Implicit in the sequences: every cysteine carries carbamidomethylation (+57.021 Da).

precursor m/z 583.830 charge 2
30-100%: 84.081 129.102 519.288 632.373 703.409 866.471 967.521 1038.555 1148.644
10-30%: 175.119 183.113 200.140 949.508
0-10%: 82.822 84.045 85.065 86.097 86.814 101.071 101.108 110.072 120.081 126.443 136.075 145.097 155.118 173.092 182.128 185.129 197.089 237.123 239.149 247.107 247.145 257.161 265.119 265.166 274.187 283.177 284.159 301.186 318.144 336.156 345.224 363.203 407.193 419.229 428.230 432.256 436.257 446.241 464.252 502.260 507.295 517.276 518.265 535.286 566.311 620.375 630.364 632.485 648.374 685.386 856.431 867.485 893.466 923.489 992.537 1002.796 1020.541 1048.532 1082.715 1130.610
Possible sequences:
- KATYALSSAVR (secure)
Theoretical neutral mass: 1165.6455 Da
Backbone bonds with an ion: 10 of 10
Protein match: Nucleotide exchange factor Fes1 domain-containing protein (SMACR_04417, A0A8S8ZNA8)
Residues: 183-193
Protein's organism: Sordaria macrospora
Matched peaks: 175.12: y1 +R, 274.19: y2 +V, 345.22: y3 +A, 432.26: y4 +S, 519.29: y5 +S, 632.37: y6 +L, 703.41: y7 +A, 866.47: y8 +Y, 967.52: y9 +T, 1038.56: y10 +A, 200.14: b2 +KA, 301.19: b3 +T, 464.25: b4 +Y, 535.29: b5 +A, 648.37: b6 +L, 893.47: b9 +SSA, 992.54: b10 +V, 257.16: y2-NH3, 502.26: y5-NH3, 949.51: y9-H2O, 1020.54: y10-H2O, 182.13: b2-H2O, 183.11: b2-NH3, 283.18: b3-H2O, 284.16: b3-NH3, 446.24: b4-H2O, 517.28: b5-H2O, 518.27: b5-NH3, 630.36: b6-H2O, 101.11: a1, 436.26: a4, 507.30: a5, 620.38: a6, 145.10: int(AT-CO), 173.09: int(AT), 185.13: int(AL), 237.12: int(TY-CO), 247.11: int(TY-H2O), 265.12: int(TY), 318.14: int(ATY-H2O), 336.16: int(ATY), 407.19: int(ATYA), 84.08: imm(K-NH3), 86.10: imm(L/I), 136.08: imm(Y)

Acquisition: The sample was prepared from Sordaria macrospora. Sample details: strain: R19027 (wild type); genotype: wild type; genome: PRJNA391581; material: mycelium; time: 7 days; medium: BMM liquid medium; method: trypsin digestion, pH 8. The digesting enzyme was trypsin.